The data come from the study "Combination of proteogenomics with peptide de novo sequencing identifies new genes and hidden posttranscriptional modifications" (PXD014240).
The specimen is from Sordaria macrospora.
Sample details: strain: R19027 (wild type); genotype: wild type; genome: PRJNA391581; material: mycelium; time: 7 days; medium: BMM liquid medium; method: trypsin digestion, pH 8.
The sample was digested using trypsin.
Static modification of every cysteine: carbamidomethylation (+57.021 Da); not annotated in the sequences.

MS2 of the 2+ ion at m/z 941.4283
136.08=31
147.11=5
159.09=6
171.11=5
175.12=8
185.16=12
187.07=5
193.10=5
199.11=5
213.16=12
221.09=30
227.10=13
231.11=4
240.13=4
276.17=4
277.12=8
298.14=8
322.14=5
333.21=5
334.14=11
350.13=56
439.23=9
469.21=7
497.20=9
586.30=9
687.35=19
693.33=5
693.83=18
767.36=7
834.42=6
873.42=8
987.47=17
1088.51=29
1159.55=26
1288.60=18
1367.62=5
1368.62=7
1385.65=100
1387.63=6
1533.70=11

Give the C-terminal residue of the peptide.
Arginine [R].

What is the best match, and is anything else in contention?
YGEFPEATNWTFYTR
ID confidence: 0.99

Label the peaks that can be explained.
136.08 → imm(Y)
159.09 → imm(W)
175.12 → y1
187.07 → int(GE)
193.10 → a2
199.11 → int(PE-28)
221.09 → b2
227.10 → int(PE)
276.17 → y2
277.12 → int(EF)
298.14 → int(PEA)
322.14 → a3
334.14 → int(GEF)
350.13 → b3
439.23 → y3
469.21 → a4
497.20 → b4
586.30 → y4
687.35 → y5
693.33 → y11^2+
873.42 → y6
987.47 → y7
1088.51 → y8
1159.55 → y9
1288.60 → y10
1368.62 → y11-17
1385.65 → y11

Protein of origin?
Protein transport protein SEC31 (SMACR_06728, A0A8S8ZL78), residues 289 to 303.